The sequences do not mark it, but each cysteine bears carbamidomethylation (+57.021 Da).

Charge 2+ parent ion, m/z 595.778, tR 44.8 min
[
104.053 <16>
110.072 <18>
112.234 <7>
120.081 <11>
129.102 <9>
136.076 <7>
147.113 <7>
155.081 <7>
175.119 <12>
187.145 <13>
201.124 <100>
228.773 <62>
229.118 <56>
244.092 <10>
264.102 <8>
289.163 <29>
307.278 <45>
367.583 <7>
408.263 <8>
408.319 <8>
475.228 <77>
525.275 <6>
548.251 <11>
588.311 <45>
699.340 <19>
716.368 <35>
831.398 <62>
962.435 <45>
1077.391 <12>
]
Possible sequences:
1. DLMDQLGEGGR (prob. 0.99)
Explained intensity: 67%
Backbone bonds with an ion: 7 of 10
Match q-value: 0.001
Labelled peaks: 104.053 -> imm. M; 175.119 -> y1; 201.124 -> a2; 229.118 -> b2; 244.092 -> internal-DQ; 289.163 -> y3; 475.228 -> y5; 588.311 -> y6; 699.340 -> y7-NH3; 716.368 -> y7; 831.398 -> y8; 962.435 -> y9

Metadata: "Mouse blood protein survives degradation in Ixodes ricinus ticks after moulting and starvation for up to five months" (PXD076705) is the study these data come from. Taxonomy: Ixodes ricinus. The study asks whether mouse blood proteins taken up by Ixodes ricinus larvae persist through moulting into nymphs and during later starvation, which is relevant to alpha-Gal sensitisation by ticks. Larvae were fed on mice and moulted into nymphs, and pooled nymphs were analysed at 0, 10 and 20 weeks of starvation. Unfed larvae served as the negative control. Sample details: material: whole tick protein extract (pooled ticks). Enzymatic digestion was performed using trypsin. For these measurements the instrument was Q Exactive HF and fragmentation was done by HCD.